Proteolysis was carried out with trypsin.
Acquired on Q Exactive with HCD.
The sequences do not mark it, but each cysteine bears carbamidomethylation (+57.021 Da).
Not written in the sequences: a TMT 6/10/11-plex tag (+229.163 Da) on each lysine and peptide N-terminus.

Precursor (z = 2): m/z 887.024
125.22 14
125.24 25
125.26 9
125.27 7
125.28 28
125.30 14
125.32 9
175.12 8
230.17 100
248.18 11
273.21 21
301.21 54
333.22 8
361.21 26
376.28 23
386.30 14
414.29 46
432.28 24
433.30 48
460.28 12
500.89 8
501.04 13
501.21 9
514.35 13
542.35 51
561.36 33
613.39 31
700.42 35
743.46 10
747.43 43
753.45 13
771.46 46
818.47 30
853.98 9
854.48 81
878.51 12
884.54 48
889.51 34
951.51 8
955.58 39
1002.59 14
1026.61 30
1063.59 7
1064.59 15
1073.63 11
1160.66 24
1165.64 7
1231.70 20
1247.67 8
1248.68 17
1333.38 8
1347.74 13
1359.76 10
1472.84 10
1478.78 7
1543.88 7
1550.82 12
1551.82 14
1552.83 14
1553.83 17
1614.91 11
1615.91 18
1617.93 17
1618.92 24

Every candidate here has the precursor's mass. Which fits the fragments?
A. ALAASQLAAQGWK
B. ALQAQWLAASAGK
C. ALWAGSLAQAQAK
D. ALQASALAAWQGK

Final answer: D, ALQASALAAWQGK. For the b and y ions, the match counts are 13 for A, 10 for B, 5 for C and 21 for D.

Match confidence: very high, 99%
Peak labels:
376.28	y(1) +K
433.30	y(2) +G
561.36	y(3) +Q
747.43	y(4) +W
818.47	y(5) +A
889.51	y(6) +A
1002.59	y(7) +L
1073.63	y(8) +A
1160.66	y(9) +S
1231.70	y(10) +A
1359.76	y(11) +Q
1472.84	y(12) +L
301.21	b(1) +A
414.29	b(2) +L
542.35	b(3) +Q
613.39	b(4) +A
700.42	b(5) +S
771.46	b(6) +A
884.54	b(7) +L
955.58	b(8) +A
1026.61	b(9) +A
753.45	b(6)-H2O
273.21	a(1)
386.30	a(2)
514.35	a(3)
743.46	a(6)
878.51	parent-NH3^2+
230.17	intact tag